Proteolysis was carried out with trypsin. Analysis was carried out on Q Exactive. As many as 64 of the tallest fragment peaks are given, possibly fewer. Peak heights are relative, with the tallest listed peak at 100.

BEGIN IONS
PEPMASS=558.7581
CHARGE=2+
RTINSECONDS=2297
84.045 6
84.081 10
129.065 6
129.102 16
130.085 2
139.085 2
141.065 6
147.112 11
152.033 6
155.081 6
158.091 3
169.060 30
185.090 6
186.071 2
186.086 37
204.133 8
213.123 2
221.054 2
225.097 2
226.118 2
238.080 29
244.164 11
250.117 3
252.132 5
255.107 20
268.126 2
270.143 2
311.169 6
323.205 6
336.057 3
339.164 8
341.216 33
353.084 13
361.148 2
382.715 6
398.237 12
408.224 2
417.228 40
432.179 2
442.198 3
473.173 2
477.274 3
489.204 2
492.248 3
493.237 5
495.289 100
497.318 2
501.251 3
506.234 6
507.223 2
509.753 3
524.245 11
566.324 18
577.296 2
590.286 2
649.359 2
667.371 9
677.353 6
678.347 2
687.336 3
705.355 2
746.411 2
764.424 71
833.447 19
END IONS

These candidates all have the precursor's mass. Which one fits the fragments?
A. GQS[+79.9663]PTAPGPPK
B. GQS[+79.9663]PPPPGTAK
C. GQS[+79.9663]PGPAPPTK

A. For the b and y ions, the match counts are 11 for A, 6 for B and 6 for C.

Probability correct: 0.99
Explained peaks: 84.045 -> imm Q-NH3, 84.081 -> imm K-NH3, 129.102 -> y1-H2O, 130.085 -> y1-NH3, 147.112 -> y1, 155.081 -> internal-PG, 158.091 -> a2, 169.060 -> b2-NH3, 186.086 -> b2, 226.118 -> internal-APG, 244.164 -> y2, 252.132 -> internal-PGP, 255.107 -> b3-H3PO4, 270.143 -> internal-PTA, 323.205 -> y3-H2O, 336.057 -> b3-NH3, 341.216 -> y3, 353.084 -> b3, 382.715 -> y8^2, 398.237 -> y4, 417.228 -> y9-H3PO4^2, 495.289 -> y5, 524.245 -> b6-H3PO4, 566.324 -> y6, 649.359 -> y7-H2O, 667.371 -> y7, 746.411 -> y8-H2O, 764.424 -> y8, 833.447 -> y9-H3PO4